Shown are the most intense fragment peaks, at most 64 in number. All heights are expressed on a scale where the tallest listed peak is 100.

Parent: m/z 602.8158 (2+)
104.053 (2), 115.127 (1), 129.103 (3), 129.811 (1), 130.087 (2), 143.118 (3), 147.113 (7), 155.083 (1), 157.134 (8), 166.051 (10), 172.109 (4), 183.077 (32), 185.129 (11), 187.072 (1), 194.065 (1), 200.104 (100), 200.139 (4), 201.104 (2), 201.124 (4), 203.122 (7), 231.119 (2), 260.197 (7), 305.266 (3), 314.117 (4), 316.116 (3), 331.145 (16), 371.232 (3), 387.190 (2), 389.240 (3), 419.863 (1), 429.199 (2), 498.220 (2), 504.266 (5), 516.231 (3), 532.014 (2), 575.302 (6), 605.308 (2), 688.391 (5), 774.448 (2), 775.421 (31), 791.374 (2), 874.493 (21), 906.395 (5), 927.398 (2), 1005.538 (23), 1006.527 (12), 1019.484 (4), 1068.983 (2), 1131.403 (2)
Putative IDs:
1) AQMVSLADEIK (0.99)
Calculated mass: 1203.6169 Da; Bonds covered: 9 of 10; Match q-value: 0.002; Neutral mass: 1203.617 Da; Peptide ends: one end was not made by the enzyme; Residues the ladder does not order: A1-Q2
Matched peaks: 200.104 -> b2, 183.077 -> b2-17, 775.421 -> y7, 1005.538 -> y9, 874.493 -> y8, 331.145 -> b3, 185.129 -> int LA, 157.134 -> int LA-28, 260.197 -> y2, 203.122 -> int MV-28, 147.113 -> y1, 575.302 -> y5, 688.391 -> y6, 504.266 -> y4, 314.117 -> b3-17, 201.124 -> int SL, 172.109 -> a2, 316.116 -> int ADE, 371.232 -> y3-18, 389.240 -> y3, 129.103 -> y1-18, 387.190 -> int SLAD, 104.053 -> imm. M, 429.199 -> int LADE, 231.119 -> int MV, 130.087 -> y1-17, 187.072 -> int AD

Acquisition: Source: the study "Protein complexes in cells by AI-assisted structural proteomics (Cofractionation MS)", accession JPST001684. The sample comes from Bacillus subtilis subsp. subtilis str. 168. The study maps protein–protein interactions in Bacillus subtilis by combining in-cell crosslinking MS, co-fractionation MS and AlphaFold-Multimer structure prediction. In this co-fractionation dataset, lysates of cells crosslinked in vivo with DSSO and of untreated cells (three replicates each) were separated by size exclusion chromatography and fractions analysed by label-free LC-MS/MS to compare co-elution profiles. The sample: strain: 168. The proteins had been digested by trypsin. The instrument used was Q Exactive.